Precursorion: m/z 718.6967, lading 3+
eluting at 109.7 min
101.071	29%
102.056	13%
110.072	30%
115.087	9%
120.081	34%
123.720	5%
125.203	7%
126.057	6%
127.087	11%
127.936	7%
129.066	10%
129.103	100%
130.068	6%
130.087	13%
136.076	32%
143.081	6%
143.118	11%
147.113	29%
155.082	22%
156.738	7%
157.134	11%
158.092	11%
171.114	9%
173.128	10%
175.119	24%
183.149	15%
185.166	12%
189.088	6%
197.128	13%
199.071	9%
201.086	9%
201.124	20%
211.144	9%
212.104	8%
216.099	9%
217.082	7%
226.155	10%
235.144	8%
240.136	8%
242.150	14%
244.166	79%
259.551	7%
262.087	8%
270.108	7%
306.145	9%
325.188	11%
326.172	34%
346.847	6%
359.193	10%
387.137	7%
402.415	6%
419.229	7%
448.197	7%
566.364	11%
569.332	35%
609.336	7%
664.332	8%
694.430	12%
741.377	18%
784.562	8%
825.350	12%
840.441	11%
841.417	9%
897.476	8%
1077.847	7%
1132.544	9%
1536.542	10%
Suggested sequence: GAIKPVQQM[+15.9949]SEEVGDPIDPK
Probability correct: 99%
PTMs: oxidation on M9; Monoisotopic mass: 2153.0674 Da; Share of listed intensity explained: 46%; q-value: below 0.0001; Protein: sn-glycerol-3-phosphate-binding periplasmic protein UgpB (L490_2727, A0ABR4RK66); Protein's organism: Bordetella bronchiseptica
Identified fragments: a2 = 101.07; immonium E = 102.06; b2 = 129.07; y1-H2O = 129.10; y1-NH3 = 130.09; y1 = 147.11; y2-H2O = 226.16; b3 = 242.15; y2 = 244.17; internal GDP = 270.11; internal PVQ = 325.19; internal DPI = 326.17; y3 = 359.19; b6 = 566.36; y5 = 569.33; b7 = 694.43; y7 = 741.38; y8 = 840.44

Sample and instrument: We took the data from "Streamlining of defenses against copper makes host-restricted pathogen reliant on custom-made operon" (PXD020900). Sample species: Bordetella bronchiseptica. Recorded for this sample: material: cells; medium: Stainer-Scholte medium. The digesting enzyme was trypsin. For these measurements the instrument was Q Exactive.